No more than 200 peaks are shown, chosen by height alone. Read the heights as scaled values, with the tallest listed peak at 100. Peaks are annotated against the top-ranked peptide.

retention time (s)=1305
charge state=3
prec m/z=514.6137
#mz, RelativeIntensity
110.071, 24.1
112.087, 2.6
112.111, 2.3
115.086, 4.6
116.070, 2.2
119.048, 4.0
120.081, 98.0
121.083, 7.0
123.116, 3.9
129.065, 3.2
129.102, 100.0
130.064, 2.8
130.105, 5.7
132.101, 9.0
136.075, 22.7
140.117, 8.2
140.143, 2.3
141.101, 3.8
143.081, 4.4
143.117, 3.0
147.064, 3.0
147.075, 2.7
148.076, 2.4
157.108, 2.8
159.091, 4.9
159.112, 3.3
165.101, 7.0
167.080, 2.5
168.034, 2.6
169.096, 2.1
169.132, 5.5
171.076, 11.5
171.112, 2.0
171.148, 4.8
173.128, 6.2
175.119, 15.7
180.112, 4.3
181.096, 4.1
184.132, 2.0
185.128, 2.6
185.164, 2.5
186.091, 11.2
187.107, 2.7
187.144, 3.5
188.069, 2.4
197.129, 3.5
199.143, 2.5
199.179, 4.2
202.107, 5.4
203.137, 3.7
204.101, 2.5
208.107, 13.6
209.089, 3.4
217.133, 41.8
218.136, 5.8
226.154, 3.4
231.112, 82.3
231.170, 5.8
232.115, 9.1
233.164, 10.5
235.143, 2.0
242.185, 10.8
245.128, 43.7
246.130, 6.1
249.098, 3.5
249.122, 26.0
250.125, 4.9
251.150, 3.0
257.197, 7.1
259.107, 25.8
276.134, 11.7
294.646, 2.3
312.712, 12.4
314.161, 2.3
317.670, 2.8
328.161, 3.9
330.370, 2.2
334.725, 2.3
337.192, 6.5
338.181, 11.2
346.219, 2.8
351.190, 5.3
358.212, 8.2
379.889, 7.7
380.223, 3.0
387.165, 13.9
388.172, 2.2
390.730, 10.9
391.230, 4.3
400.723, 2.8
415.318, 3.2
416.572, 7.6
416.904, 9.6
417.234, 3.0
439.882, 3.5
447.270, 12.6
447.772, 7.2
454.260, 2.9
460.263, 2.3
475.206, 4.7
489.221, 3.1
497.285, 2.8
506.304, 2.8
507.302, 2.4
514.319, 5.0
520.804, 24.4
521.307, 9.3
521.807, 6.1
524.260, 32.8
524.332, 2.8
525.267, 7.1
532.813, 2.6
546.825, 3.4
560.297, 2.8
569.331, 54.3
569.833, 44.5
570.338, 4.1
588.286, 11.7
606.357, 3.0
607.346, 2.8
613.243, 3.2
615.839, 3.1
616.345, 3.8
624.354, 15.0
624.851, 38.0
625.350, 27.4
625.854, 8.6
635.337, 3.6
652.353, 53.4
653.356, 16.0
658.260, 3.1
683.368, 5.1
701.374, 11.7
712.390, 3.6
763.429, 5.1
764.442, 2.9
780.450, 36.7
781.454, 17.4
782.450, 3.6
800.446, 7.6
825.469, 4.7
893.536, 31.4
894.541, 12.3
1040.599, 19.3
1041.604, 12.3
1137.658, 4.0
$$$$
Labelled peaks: 112.087 [imm(R-NH3)], 120.081 [imm(F)], 121.083 [imm(F) 13C], 136.075 [imm(Y)], 157.108 [y1-H2O], 159.091 [imm(W)], 175.119 [y1], 217.133 [PF-CO internal], 218.136 [PF-CO internal 13C], 242.185 [LK internal], 245.128 [PF internal], 246.130 [PF internal 13C], 249.122 [a2], 250.125 [a2 13C], 257.197 [KK internal], 259.107 [b2-H2O], 276.134 [FQ internal], 338.181 [y2], 358.212 [PFL internal], 379.889 [y8+++], 380.223 [y8+++ 13C], 387.165 [b3-H2O], 388.172 [b3-H2O 13C], 390.730 [y5++], 391.230 [y5++ 13C], 447.270 [y6++], 447.772 [y6++ 13C], 520.804 [y7++], 521.307 [y7++ 13C], 521.807 [y7++ 13C2], 524.260 [y3], 525.267 [y3 13C], 569.331 [y8++], 569.833 [y8++ 13C], 570.338 [y8++ 13C2], 624.851 [y9-NH3++], 625.350 [y9-NH3++ 13C], 625.854 [y9-NH3++ 13C2], 635.337 [y4-NH3], 652.353 [y4], 653.356 [y4 13C], 763.429 [y5-NH3], 780.450 [y5], 781.454 [y5 13C], 782.450 [y5 13C2], 893.536 [y6], 894.541 [y6 13C], 1040.599 [y7], 1041.604 [y7 13C], 1137.658 [y8]
Interpretation: EFQPFLKKWYR
Assignment confidence: 99%
PTMs: none; Elemental formula: C77H108N18O16; Precursor error: +0.1 ppm; Explained intensity: 59%; Bonds covered: 8 of 10; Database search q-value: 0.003; Organism: Homo sapiens

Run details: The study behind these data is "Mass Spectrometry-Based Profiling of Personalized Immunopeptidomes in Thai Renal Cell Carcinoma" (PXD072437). Organism: Homo sapiens. Conditions of this sample: material: kidney tumour tissue; clinical group: renal cell carcinoma; extract: HLA class I immunopeptides (W6/32 immunoprecipitation); fraction: 6. Keep in mind that nobody digested this sample with a protease before measuring it. Measured on Q Exactive HF.